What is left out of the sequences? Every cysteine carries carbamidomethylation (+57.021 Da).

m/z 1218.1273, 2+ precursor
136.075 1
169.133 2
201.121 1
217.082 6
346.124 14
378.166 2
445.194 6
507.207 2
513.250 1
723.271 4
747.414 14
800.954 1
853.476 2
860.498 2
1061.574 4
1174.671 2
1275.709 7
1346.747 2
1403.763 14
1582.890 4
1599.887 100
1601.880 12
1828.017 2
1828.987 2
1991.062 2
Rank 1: SEEVYDIPVGATLSNLPAGALYR
Probability correct: 0.99
PTMs: none
Chemical formula: C109H171N27O36
Calculated monoisotopic mass: 2434.2380 Da
Mass error: +0.8 ppm
Intensity explained: 87%
Cleavages seen: 12 of 22
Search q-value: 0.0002
Species: Trichoplusia ni
Observed mass: 2434.240 Da
Order taken from the database: S1-E2, D6-I7, P8-V9, S14-N15, P17-R23
Annotated peaks: 136.08: imm(Y), 201.12: int. LS, 217.08: b2+, 346.12: b3+, 378.17: int. VYD, 445.19: b4+, 507.21: int. EVYD, 747.41: y7+, 860.50: y8+, 1061.57: y10+, 1174.67: y11+, 1275.71: y12+, 1346.75: y13+, 1403.76: y14+, 1599.89: y16+, 1828.02: y18+, 1991.06: y19+

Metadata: Species in the dataset: Spodoptera frugiperda and Trichoplusia ni. Conditions of this sample: strain: High Five; material: cells; extract: tryptic peptides, high pH reversed-phase prefractionated; method: MaxQuant Andromeda peak list, HCD FTMS. The digestion used trypsin. The peak lists were processed by MaxQuant, which moves fragments of known charge to their 1+ m/z.